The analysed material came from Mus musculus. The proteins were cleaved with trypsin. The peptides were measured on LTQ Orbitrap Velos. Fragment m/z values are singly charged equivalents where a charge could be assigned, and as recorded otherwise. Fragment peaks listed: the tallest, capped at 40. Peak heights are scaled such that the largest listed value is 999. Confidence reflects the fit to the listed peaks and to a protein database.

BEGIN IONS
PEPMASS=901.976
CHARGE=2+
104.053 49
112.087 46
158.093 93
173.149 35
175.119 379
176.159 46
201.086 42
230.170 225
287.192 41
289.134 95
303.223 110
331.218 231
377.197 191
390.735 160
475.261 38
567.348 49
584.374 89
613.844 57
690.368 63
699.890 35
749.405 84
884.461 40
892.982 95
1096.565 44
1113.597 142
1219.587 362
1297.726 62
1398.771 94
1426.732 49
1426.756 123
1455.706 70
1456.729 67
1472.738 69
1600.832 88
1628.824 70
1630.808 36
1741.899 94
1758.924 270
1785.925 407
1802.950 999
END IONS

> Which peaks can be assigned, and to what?
- Imm-M, 104.05
- Imm-R-NH3, 112.09
- y(1)-NH3+, 158.09
- y(1)+, 175.12
- internal AE, 201.09
- tag ion, 230.17
- y(2)-NH3+, 289.13
- a(1)+, 303.22
- b(1)+, 331.22
- y(3)+, 377.20
- b(3)-NH3+, 567.35
- b(3)+, 584.37
- b(9)++, 613.84
- y(6)+, 690.37
- b(12)++, 749.41
- p-H2O++, 892.98
- b(8)-NH3+, 1096.57
- b(8)+, 1113.60
- y(11)+, 1219.59
- b(10)+, 1297.73
- a(11)+, 1398.77
- b(11)+, 1426.76
- y(13)-NH3+, 1455.71
- y(13)+, 1472.74
- b(13)+, 1628.82
- p+, 1802.95

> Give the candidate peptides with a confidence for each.
[TMT6plex]-TPRPMTAELAEAMR
Conf.: very high

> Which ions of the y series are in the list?
y1, y3, y6, y11 and y13.

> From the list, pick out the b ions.
b1, b3, b8, b9, b10, b11, b12 and b13.

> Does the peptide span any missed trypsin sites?
None were missed.

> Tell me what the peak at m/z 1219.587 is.
The signal at m/z 1219.587 corresponds to y(11)+, namely the last 11 residues (PMTAELAEAMR), charge 1+.